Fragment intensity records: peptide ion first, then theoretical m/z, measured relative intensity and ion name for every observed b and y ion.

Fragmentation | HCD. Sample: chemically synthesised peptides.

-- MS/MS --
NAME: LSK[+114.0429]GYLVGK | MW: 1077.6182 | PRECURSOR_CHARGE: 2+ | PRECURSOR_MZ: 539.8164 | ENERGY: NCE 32
147.113; 210 y1
201.123; 539 b2
204.134; 999 y2
303.203; 370 y3
416.287; 200 y4
439.758; 270 y7++
443.261; 130 b3
483.274; 480 y8++
579.350; 140 y5
636.372; 979 y6
663.346; 170 b5
776.430; 160 b6
875.499; 120 b7
878.509; 430 y7
965.541; 759 y8

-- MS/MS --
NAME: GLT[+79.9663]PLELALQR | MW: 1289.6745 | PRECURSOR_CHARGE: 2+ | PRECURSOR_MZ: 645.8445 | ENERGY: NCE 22
171.113; 30 b2
175.119; 80 y1
303.178; 70 y2
352.127; 649 b3
416.262; 130 y3
470.285; 160 y8++
487.299; 230 y4
560.792; 240 y9++
562.264; 40 b5
600.383; 260 y5
691.306; 40 b6
729.425; 150 y6
804.390; 30 b7
842.509; 40 y7
875.427; 40 b8
939.562; 999 y8
988.511; 40 b9
1120.576; 40 y9

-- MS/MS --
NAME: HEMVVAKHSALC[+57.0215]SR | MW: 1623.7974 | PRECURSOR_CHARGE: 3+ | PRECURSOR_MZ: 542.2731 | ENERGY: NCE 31
175.119; 80 y1
262.151; 20 y2
267.109; 480 b2
398.149; 130 b3
415.701; 819 y7++
422.182; 60 y3
466.742; 100 b8++
479.748; 70 y8++
497.218; 240 b4
510.258; 140 b9++
515.267; 100 y9++
535.266; 130 y4
545.777; 60 b10++
564.801; 100 y10++
596.286; 210 b5
602.319; 30 b11++
606.303; 330 y5
614.335; 120 y11++
667.323; 210 b6
679.855; 500 y12++
682.334; 10 b12++
693.335; 999 y6
744.377; 400 y13++
795.418; 130 b7
830.394; 450 y7
958.489; 70 y8
1029.526; 70 y9
1128.594; 30 y10

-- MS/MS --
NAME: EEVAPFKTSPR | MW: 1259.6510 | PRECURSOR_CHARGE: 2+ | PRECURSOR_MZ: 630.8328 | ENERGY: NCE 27
259.092; 307 b2
358.161; 282 b3
359.204; 51 y3
416.737; 410 y7++
429.198; 102 b4
452.256; 333 y8++
460.251; 102 y4
501.790; 256 y9++
566.311; 102 y10++
588.346; 77 y5
735.415; 77 y6
832.468; 999 y7
903.505; 282 y8
1002.573; 128 y9